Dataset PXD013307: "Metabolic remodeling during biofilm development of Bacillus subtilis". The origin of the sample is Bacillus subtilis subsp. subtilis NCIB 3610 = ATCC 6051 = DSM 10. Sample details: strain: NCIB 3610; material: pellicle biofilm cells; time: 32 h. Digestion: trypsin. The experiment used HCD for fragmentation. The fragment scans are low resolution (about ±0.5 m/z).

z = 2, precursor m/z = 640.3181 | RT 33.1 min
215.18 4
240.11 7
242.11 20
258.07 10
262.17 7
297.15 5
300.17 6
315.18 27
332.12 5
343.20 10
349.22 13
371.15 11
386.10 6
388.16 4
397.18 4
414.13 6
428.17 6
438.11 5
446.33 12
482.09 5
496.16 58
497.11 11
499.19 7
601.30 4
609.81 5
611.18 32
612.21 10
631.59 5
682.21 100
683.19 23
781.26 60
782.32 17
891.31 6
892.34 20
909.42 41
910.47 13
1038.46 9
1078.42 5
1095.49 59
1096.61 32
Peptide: ALGEQVADFSSR
Match probability: 99%
Runners-up: none
Molecular formula: C54H86N16O20
Calculated monoisotopic mass: 1278.6204 Da
Precursor error: +1.0 ppm
Intensity explained: 85%
Backbone bonds with an ion: 9 of 11
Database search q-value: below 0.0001
Protein match: Minor extracellular protease Vpr (vpr, P29141)
Position in protein: 481-492
Stretches of unproven order: A1-L2, S11-R12
Fragment ions:
mz,ion
262.17,y2+
349.22,y3+
496.16,y4+
611.18,y5+
682.21,y6+
781.26,y7+
909.42,y8+
1038.46,y9+
1095.49,y10+
242.11,b3+
371.15,b4+
499.19,b5+
332.12,y3-NH3+
891.31,y8-H2O+
892.34,y8-NH3+
446.33,y8-H2O++
1078.42,y10-NH3+
482.09,b5-NH3+
343.20,a4+
497.11,y4+ isotope
612.21,y5+ isotope
683.19,y6+ isotope
782.32,y7+ isotope
910.47,y8+ isotope
1096.61,y10+ isotope